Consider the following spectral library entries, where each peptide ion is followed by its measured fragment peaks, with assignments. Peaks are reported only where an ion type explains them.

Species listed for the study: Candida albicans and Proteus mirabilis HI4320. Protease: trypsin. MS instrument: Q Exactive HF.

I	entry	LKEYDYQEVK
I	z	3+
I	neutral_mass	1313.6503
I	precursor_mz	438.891
Product m/z  norm. int.  Ion
129.10  881  y_1-H2O+
130.09  312  y_1-NH3+
136.08  999  imm(Y)
147.11  426  y_1+
228.17  32  y_2-H2O+
242.19  84  b_2+
243.14  43  y_4-H2O++
246.18  218  y_2+
353.22  41  b_3-H2O+
357.21  173  y_3-H2O+
371.23  81  b_3+
375.23  74  y_3+
421.17  37  int(YQE)
485.27  73  y_4-H2O+
486.26  253  y_4-NH3+
503.28  86  y_4+
534.29  29  b_4+
536.24  61  int(KEYD)
631.31  37  b_5-H2O+
649.32  70  b_5+
666.35  74  y_5+
$$$$
Reliability: very high

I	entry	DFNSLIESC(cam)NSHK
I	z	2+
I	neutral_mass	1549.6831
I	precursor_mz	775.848
Product m/z  norm. int.  Ion
120.08  272  imm(F)
129.10  476  y_1-H2O+
130.09  63  y_1-NH3+
147.11  112  y_1+
173.13  85  int(SL-CO)
184.07  128  int(NS-H2O)
201.12  97  int(SL)
202.08  170  int(NS)
225.10  84  int(SH)
235.11  999  a_2+
262.12  141  int(FN)
263.10  333  b_2+
266.16  127  y_2-H2O+
284.17  225  y_2+
297.16  71  int(NSL-H2O)
315.17  133  int(NSL)
330.17  45  int(IES)
371.20  140  y_3+
377.15  140  b_3+
446.17  376  b_4-H2O+
464.18  162  b_4+
485.25  71  y_4+
559.25  57  b_5-H2O+
645.28  98  y_5+
732.31  317  y_6+
843.34  130  y_7-H2O+
861.35  405  y_7+
956.43  94  y_8-H2O+
974.44  369  y_8+
1087.52  101  y_9+
1174.54  126  y_10+
$$$$
Reliability: very high